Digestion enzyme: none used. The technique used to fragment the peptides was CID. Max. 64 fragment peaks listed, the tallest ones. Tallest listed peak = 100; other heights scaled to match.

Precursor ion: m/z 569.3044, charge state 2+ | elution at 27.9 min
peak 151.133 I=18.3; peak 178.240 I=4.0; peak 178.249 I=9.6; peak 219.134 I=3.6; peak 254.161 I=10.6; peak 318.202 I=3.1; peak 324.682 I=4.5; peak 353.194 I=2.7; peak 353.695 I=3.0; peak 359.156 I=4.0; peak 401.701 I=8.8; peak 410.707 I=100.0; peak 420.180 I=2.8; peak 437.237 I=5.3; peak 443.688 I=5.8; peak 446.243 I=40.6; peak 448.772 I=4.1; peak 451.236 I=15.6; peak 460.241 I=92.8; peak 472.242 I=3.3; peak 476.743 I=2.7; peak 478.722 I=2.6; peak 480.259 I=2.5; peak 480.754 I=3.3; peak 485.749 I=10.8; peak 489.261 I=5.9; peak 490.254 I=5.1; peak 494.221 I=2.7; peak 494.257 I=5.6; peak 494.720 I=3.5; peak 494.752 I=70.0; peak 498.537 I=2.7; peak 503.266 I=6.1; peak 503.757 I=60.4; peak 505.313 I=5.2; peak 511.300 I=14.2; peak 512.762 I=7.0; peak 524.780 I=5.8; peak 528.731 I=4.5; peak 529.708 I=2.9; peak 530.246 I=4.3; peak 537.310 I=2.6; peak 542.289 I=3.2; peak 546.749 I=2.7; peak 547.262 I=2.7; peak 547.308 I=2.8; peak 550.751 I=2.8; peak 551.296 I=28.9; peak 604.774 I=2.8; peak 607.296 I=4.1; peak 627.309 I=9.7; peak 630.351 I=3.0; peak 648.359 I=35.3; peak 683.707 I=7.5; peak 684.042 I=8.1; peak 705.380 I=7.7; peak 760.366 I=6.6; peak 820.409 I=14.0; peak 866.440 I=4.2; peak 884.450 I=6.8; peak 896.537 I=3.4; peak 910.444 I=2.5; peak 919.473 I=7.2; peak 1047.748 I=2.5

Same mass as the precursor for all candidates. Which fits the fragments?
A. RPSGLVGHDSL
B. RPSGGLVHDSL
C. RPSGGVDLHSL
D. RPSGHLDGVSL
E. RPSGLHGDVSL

The answer is E. Matched b and y fragment ions: 8 for A, 6 for B, 6 for C, 12 for D and 16 for E.

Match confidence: 98%
Peak labels:
mz,ion
219.13,y2
254.16,b2
318.20,y3
324.68,b6^2
353.19,b7^2
359.16,int. GDVS
401.70,b8-18^2
410.71,b8^2
451.24,b9-18^2
460.24,b9^2
472.24,y5-18
490.25,y5
494.75,b10-18^2
503.76,b10^2
511.30,b5
627.31,y6
630.35,b6-18
648.36,b6
705.38,b7
820.41,b8
866.44,y9-18
884.45,y9
919.47,b9